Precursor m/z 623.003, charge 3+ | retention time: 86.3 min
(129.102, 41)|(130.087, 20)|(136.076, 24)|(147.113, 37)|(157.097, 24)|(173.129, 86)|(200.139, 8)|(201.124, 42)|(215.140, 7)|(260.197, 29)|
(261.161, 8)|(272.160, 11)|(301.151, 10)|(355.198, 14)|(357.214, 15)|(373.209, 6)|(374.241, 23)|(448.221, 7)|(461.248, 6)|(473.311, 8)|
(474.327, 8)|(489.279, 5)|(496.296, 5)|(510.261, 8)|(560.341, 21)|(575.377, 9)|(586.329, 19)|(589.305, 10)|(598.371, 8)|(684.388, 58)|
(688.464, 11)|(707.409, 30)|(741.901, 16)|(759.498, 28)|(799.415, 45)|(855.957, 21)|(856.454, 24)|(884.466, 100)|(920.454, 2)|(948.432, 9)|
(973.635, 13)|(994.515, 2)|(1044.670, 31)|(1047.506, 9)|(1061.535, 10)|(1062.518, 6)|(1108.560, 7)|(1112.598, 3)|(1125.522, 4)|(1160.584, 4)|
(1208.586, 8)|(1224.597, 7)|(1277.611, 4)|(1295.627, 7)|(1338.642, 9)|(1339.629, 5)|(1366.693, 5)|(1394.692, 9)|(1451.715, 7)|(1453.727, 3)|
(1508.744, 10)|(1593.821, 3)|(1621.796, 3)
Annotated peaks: 147.113 y1 | 260.197 y2 | 374.241 y3 | 473.311 y4 | 560.341 y5 | 707.409 y6 | 1112.598 y9 | 684.388 y11^2 | 741.901 y12^2 | 799.415 y13^2 | 855.957 y14^2 | 884.466 y15^2 | 157.097 b2 | 1047.506 b9 | 1160.584 b10 | 1394.692 b12 | 130.087 y1-17 | 357.214 y3-17 | 272.160 y5-17^2 | 129.102 a2 | 1366.693 a12 | 261.161 int. LF | 301.151 int. SVN | 448.221 int. FSVN | 136.076 immonium Y | 856.454 y14^2 isotope
Likeliest peptide: VGIDDVREYLFSVNIK
P(correct): 0.99
Formula: C85H135N21O26
Theoretical neutral mass: 1865.9887 Da
Source protein: Cap-specific mRNA (nucleoside-2'-O-)-methyltransferase 1 (Cmtr1, Q9DBC3)
Order not shown by the fragments: V6-R7, E8-Y9
Further peaks fit a co-eluting peptide: SIATLAITTLLK (2+, m/z 622.90): 201.124 b2 | 373.209 b4 | 474.327 y4 | 575.377 y5 | 688.464 y6 | 759.498 y7 | 973.635 y9 | 1044.670 y10

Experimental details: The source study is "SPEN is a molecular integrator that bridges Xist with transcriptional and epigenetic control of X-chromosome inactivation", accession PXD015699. Sample origin: Mus musculus. Conditions of this sample: material: nuclear extract; extract: GFP-trap immunoprecipitate. Digest: trypsin. For these measurements the instrument was Q Exactive HF-X and fragmentation was done by HCD.